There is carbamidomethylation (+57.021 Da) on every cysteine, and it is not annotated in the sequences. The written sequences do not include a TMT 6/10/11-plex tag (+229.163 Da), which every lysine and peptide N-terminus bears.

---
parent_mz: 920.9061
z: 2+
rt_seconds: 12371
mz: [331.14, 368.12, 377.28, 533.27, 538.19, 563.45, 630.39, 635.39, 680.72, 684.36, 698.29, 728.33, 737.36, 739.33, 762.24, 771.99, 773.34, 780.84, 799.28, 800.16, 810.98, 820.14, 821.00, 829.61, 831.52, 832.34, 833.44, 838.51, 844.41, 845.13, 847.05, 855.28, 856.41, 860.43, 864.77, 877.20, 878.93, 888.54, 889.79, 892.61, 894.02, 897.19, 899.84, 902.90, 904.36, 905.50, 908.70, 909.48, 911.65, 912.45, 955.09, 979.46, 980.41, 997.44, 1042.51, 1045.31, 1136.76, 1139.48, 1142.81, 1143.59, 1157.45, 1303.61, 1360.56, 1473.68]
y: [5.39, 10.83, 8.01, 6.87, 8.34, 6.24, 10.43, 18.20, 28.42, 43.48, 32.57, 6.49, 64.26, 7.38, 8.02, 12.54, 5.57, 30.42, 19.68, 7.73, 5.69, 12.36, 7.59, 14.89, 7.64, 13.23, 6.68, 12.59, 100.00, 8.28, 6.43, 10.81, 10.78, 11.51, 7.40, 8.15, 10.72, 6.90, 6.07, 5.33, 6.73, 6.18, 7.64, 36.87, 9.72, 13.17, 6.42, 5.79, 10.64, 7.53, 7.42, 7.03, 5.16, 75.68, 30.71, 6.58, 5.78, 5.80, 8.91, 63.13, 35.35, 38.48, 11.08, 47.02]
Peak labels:
368.12 → y3 +SDF
538.19 → y5 +GI
698.29 → y6 +C
799.28 → y7 +T
997.44 → y9 +PT
1157.45 → y10 +C
377.28 → b1 +F
684.36 → b4 +GSY
844.41 → b5 +C
1042.51 → b7 +PT
1143.59 → b8 +T
1303.61 → b9 +C
1360.56 → b10 +G
1473.68 → b11 +I
979.46 → y9-H2O
1139.48 → y10-H2O
800.16 → y7 M+1
980.41 → y9-H2O M+1
Suggested sequence: FGSYCPTTCGISDF
Confidence in the match: high, 99%
Modifications: only the fixed ones | Chemical formula: C78[13C]4H118N17[15N]O26S2 | Error: -1.9 ppm | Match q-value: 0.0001 | Protein: Fibrinogen gamma chain (Fgg, P02680) | Location: 41-54 | Neutral mass: 1839.798 Da | Residues the ladder does not order: G2-Y4, P6-T7, S12-F14

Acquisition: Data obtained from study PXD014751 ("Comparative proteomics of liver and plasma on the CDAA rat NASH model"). Taxon: Rattus norvegicus. Sample details: strain: Han Wistar (RjHan:WI); time: 12 weeks on diet; diet: CDAA and CSAA animals mixed in one TMT plex. The digest was prepared with trypsin. The peptide ions were fragmented by CID; the mass spectrometer was Orbitrap Fusion Lumos. Expect fragment mass errors of up to 0.5 m/z.